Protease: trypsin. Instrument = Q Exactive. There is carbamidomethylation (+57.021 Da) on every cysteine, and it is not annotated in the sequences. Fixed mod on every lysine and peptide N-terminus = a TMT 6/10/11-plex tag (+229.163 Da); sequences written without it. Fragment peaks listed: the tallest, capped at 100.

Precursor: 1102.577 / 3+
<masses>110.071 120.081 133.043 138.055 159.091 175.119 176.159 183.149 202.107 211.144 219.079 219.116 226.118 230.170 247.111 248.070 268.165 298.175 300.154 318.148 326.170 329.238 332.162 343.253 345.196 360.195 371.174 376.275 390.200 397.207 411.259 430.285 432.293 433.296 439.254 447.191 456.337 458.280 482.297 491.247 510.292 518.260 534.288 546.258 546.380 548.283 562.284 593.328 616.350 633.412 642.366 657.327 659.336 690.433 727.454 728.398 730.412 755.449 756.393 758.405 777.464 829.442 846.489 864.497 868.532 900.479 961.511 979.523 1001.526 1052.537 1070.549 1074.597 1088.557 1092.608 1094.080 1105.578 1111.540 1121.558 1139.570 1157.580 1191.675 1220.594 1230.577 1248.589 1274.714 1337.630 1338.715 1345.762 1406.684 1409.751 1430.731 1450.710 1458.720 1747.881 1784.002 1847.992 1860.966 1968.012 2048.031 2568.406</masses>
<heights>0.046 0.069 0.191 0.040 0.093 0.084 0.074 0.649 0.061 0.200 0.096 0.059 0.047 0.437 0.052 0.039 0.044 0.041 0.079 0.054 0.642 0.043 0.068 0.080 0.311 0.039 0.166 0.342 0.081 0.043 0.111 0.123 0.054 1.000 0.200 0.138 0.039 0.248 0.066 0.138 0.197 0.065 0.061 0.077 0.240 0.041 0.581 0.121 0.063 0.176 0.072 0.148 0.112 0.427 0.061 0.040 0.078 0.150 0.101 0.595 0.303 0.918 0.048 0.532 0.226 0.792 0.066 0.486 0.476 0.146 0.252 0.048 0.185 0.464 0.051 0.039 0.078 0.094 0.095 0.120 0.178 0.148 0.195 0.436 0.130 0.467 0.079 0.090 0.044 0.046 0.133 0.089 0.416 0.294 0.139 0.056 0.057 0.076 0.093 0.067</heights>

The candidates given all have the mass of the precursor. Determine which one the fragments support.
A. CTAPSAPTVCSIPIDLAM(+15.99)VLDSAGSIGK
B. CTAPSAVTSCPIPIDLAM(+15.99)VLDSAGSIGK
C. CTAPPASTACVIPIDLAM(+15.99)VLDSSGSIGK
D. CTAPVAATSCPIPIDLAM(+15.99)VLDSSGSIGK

D (CTAPVAATSCPIPIDLAM(+15.99)VLDSSGSIGK).

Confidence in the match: 0.99
Peaks accounted for:
- 433.30: y2+
- 829.44: b6+
- 900.48: b7+
- 183.15: int. PI-CO
- 326.17: int. PID
- 758.41: b5+
- 562.28: b3+
- 864.50: y7+
- 979.52: y8+
- 1001.53: b8+
- 1092.61: y9+
- 230.17: cleaved tag
- 1248.59: b10+
- 690.43: y5+
- 1458.72: b12+
- 376.28: y1+
- 777.46: y6+
- 1070.55: b9-H2O+
- 546.38: y3+
- 211.14: int. PI
- 439.25: int. IPID
- 510.29: int. PIDLA
- 1230.58: b10-H2O+
- 133.04: immonium C(cam)
- 1088.56: b9+
- 1191.68: y10+
- 633.41: y4+
- 371.17: int. CPI
- 657.33: int. PIDLAM(+15.99)
- 1220.59: a10+
- 1784.00: y16-CH4SO+
- 491.25: b2+
- 447.19: int. DLAM(+15.99)
- 1430.73: a12+
- 1274.71: y11-CH4SO+
- 659.34: b4+
- 219.08: int. AM(+15.99)
- 390.20: b1+
- 300.15: int. DLA
- 1338.72: y11+
- 730.41: a5+
- 1968.01: b17+
- 332.16: int. LAM(+15.99)
- 961.51: y8-H2O+
- 534.29: a3+
- 219.12: int. M(+15.99)V-CO
- 1847.99: y16+
- 318.15: int. AM(+15.99)V
- 247.11: int. M(+15.99)V
- 846.49: y7-H2O+
- 1074.60: y9-H2O+
- 1409.75: y12+
- 268.17: int. APV
- 248.07: int. SC
- 360.20: int. M(+15.99)VL